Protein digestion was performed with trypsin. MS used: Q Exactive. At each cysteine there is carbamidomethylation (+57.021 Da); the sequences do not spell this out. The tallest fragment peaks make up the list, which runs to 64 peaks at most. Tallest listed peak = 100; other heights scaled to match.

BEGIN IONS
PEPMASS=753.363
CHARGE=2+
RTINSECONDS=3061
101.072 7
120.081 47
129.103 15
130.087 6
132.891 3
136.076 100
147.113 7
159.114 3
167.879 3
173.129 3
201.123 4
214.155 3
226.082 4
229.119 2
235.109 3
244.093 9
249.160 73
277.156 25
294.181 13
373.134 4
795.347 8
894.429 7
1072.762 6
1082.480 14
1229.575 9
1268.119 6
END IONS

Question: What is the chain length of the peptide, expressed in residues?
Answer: Peptide length = 12 residues.

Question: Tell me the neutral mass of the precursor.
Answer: That works out to 1504.711 Da: (m/z − 1.00728) × 2.

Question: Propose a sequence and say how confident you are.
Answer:
- YLFSTVENEEFK 99%

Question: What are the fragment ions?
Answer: 147.113 y1, 294.181 y2, 795.347 y6, 894.429 y7, 1082.480 y9, 1229.575 y10, 277.156 b2, 129.103 y1-18, 130.087 y1-17, 249.160 a2, 173.129 TV-28 internal, 201.123 TV internal, 226.082 EN-18 internal, 229.119 VE internal, 235.109 FS internal, 244.093 EN internal, 373.134 ENE internal, 120.081 F immonium, 136.076 Y immonium

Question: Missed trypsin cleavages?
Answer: There are none.

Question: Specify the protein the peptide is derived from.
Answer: HEAT repeat domain-containing protein (TPE_2241, S5ZWF3, Treponema pedis), residues 114 to 125.

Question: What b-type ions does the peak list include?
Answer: b2.